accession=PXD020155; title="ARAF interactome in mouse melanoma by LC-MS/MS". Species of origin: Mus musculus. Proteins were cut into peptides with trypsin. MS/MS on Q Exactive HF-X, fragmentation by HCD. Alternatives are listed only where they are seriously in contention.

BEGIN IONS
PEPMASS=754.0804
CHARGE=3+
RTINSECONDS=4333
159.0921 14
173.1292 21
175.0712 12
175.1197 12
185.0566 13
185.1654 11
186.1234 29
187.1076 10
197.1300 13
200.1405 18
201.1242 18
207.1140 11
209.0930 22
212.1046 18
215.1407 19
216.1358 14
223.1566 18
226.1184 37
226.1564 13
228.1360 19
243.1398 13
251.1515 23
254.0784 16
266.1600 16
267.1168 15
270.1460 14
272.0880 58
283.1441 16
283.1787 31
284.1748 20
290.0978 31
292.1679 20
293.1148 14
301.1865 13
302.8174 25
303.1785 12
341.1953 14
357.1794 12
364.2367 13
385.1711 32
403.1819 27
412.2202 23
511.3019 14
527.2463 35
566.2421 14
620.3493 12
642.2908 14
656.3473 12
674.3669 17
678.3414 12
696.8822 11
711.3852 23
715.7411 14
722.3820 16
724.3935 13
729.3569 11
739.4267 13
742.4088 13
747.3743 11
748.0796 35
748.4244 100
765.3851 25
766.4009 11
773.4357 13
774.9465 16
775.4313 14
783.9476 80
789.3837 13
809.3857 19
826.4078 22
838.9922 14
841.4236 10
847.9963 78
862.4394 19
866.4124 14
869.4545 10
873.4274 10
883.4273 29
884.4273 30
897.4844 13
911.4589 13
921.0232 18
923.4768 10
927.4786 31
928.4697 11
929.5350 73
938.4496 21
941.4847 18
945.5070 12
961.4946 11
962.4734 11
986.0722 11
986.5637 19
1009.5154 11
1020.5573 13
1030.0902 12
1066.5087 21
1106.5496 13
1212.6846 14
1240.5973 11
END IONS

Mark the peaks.
y2 +HK	284.1748
y3 +G	341.1953
y5 +GL	511.3019
y6 +Y	674.3669
y7 +V	773.4357
y13(2+)	748.4244
y14(2+) +A	783.9476
y15(2+) +K	847.9963
y16(2+) +Y	929.5350
y17(2+) +L	986.0722
y19(3+) +SS	715.7411
b3 +DSS	290.0978
b4 +L	403.1819
b5 +Y	566.2421
b7 +KA	765.3851
b8 +P	862.4394
y14-NH3(2+)	775.4313
y16-NH3(2+)	921.0232
b2-H2O	185.0566
b3-H2O	272.0880
b4-H2O	385.1711
b7-H2O	747.3743
a2	175.0712
precursor-H2O(3+)	748.0796
GLG internal	228.1360
imm. W	159.0921

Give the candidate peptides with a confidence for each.
DSSLYKAPWARVLVYGLGHK (confidence 99%)